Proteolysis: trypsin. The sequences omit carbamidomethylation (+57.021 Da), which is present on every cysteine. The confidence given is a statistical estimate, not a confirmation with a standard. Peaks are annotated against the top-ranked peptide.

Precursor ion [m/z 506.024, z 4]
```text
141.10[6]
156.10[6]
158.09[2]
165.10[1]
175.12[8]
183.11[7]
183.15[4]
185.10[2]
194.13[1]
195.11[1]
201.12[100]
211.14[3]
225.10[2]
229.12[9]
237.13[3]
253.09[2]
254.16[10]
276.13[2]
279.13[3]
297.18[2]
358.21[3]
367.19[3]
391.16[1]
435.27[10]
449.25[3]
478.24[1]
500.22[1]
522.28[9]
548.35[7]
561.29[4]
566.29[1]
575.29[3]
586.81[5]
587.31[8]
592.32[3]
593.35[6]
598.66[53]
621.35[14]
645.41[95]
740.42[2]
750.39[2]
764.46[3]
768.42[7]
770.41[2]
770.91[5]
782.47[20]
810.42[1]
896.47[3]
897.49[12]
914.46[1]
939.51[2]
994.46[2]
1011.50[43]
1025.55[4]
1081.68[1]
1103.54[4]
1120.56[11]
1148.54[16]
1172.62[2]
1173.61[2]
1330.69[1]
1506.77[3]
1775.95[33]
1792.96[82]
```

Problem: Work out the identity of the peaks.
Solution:
- y1, 175.12
- y3, 435.27
- y4, 548.35
- y5, 645.41
- y6, 782.47
- y7, 897.49
- y7 2+, 449.25
- y8, 1025.55
- y9, 1172.62
- y9 2+, 586.81
- y13 2+, 770.41
- y15, 1792.96
- b2, 229.12
- b7, 750.39
- y1-NH3, 158.09
- y15-NH3, 1775.95
- b7-NH3 2+, 367.19
- a2, 201.12
- int LP-CO, 183.15
- int LP, 211.14
- int DH-CO, 225.10
- int DH, 253.09
- int PR, 254.16
- int FQ, 276.13
- int PIF, 358.21
- int FQD, 391.16
- int PRPNG, 522.28
- int PRPNGV, 621.35

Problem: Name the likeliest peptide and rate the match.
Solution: DLPRPNGVFQDHPIFLR
Estimated probability: 99%
Not ruled out: -

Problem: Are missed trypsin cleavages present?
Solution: None were missed.